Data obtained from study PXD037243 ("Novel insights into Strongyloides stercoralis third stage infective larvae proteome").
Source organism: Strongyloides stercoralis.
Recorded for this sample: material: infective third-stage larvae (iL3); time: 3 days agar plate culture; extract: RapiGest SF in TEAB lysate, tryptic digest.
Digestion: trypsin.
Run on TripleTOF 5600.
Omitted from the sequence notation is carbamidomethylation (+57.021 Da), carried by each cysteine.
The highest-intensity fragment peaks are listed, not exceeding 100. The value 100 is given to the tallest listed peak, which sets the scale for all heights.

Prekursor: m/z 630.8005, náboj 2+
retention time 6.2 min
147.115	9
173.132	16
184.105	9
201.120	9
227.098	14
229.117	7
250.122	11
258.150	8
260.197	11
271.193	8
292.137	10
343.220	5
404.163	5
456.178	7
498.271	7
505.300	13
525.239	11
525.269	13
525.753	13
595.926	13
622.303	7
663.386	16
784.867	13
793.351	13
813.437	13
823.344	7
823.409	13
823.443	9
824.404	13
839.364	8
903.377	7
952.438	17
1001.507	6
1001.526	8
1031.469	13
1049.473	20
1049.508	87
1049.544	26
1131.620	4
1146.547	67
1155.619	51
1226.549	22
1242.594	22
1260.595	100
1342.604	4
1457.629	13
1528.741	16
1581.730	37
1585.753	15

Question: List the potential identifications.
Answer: NPPECGTGSTLK
Estimated probability: 0.99

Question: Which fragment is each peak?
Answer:
precursor: 1260.595
y10: 1049.508
y11: 1146.547
y9: 952.438
y10-H2O: 1031.469
y5: 505.300
y8: 823.409
y2: 260.197
y1: 147.115
a2: 184.105

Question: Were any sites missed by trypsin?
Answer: Zero.

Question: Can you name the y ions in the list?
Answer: y1, y2, y5, y8, y9, y10 and y11.

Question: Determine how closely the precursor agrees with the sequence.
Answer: +3.8 ppm, based on a calculated m/z of 630.7981.